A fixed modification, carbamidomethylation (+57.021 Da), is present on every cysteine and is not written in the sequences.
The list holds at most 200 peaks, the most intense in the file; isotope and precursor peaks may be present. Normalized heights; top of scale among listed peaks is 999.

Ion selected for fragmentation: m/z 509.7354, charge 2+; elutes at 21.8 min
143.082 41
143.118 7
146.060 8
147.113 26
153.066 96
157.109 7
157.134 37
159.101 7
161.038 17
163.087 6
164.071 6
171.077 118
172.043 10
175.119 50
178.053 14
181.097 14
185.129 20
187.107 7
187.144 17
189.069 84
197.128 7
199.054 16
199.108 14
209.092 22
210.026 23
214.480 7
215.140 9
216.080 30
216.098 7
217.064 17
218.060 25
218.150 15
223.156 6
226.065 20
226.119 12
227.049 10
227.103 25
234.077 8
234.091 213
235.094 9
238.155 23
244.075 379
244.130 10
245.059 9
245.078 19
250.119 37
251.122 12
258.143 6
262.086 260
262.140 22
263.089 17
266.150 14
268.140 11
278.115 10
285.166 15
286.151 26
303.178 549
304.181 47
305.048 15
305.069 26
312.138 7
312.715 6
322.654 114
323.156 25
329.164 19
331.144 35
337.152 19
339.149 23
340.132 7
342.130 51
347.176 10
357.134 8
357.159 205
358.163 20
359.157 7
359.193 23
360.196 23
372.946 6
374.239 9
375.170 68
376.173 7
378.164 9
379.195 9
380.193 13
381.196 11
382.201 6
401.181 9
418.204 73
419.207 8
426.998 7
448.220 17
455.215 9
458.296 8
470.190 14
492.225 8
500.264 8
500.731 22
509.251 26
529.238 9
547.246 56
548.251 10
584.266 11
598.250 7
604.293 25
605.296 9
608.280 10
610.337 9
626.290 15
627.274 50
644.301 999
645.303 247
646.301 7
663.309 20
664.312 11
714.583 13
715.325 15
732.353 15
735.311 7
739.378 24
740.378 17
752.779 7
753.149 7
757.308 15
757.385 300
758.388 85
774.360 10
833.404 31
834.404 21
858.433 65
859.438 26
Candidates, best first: {"CTLPEDQR": "99%"}
Mods: only the fixed ones | Calculated monoisotopic mass: 1017.4549 Da | Protein's organism: Mus musculus | Measured neutral mass: 1017.456 Da | Order not shown by the fragments: none
Ions assigned:
y1 +R: 175.119
y2 +Q: 303.178
y3 +D: 418.204
y4 +E: 547.246
y5 +P: 644.301
y5 2+: 322.654
y6 +L: 757.385
y6 2+: 379.195
y7 +T: 858.433
b2 +CT: 262.086
b3 +L: 375.170
y1-H2O: 157.109
y2-H2O: 285.166
y2-NH3: 286.151
y3-NH3: 401.181
y4-H2O: 529.238
y5-H2O: 626.290
y5-NH3: 627.274
y6-H2O: 739.378
b2-H2O: 244.075
b3-H2O: 357.159
a2: 234.091
a3: 347.176
parent-H2O 2+: 500.731
internal-TL-CO: 187.144
internal-TL-H2O: 197.128
internal-PE-CO: 199.108
internal-PE-H2O: 209.092
internal-TL: 215.140
internal-PE: 227.103
internal-ED: 245.078
internal-PED: 342.130
internal-LPED: 455.215
internal-PEDQ: 470.190
a2 iso1: 235.094
b2 iso1: 263.089
y2 iso1: 304.181
y5 2+ iso1: 323.156
b3-H2O iso1: 358.163
b3 iso1: 376.173
y3 iso1: 419.207
y4 iso1: 548.251
y5 iso1: 645.303
y5 iso2: 646.301
y6-H2O iso1: 740.378
y6 iso1: 758.388
y7 iso1: 859.438

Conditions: Source organism: Mus musculus. Sample conditions: material: cerebrospinal fluid. Peptides were generated by digestion with trypsin. Fragmentation: HCD; instrument: Q Exactive HF.